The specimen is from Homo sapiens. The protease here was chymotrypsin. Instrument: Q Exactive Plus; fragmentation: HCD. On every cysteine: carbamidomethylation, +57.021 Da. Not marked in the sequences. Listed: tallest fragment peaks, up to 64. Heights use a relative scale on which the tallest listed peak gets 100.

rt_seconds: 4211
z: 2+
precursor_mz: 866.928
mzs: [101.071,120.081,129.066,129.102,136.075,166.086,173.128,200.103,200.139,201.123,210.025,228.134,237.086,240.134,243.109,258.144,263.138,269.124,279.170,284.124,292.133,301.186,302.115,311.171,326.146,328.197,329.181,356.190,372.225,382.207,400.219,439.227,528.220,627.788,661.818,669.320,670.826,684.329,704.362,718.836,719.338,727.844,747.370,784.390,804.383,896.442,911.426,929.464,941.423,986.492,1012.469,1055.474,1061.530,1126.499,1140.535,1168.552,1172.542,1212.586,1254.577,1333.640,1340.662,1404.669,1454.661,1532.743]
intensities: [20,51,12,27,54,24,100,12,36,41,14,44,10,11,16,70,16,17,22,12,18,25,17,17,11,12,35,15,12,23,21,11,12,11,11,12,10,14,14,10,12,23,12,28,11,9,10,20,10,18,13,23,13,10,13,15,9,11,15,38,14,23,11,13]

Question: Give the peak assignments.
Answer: 166.09 [y1 +F] | 279.17 [y2 +L] | 747.37 [y7] | 804.38 [y8 +G] | 1061.53 [y10 +KE] | 1333.64 [y13 +GSQ] | 1404.67 [y14 +A] | 1532.74 [y16 +GA] | 201.12 [b2 +SI] | 258.14 [b3 +G] | 329.18 [b4 +A] | 400.22 [b5 +A] | 929.46 [b10] | 986.49 [b11 +G] | 1212.59 [b13 +PE] | 1340.66 [b15 +GA] | 670.83 [b15^2] | 727.84 [b16^2 +N] | 784.39 [b17^2 +L] | 1172.54 [y11-NH3] | 240.13 [b3-H2O] | 311.17 [b4-H2O] | 382.21 [b5-H2O] | 439.23 [b6-H2O] | 661.82 [b15-H2O^2] | 718.84 [b16-H2O^2] | 719.34 [b16-NH3^2] | 173.13 [a2] | 301.19 [a4] | 372.23 [a5] | 129.07 [internal GA] | 200.10 [internal GAA] | 200.14 [internal NL-CO] | 228.13 [internal NL] | 243.11 [internal GAN] | 284.12 [internal EGP] | 356.19 [internal GANL] | 101.07 [imm Q] | 120.08 [imm F]

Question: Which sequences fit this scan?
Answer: SIGAAGSQKEGPEGANLF [very strong, 99%]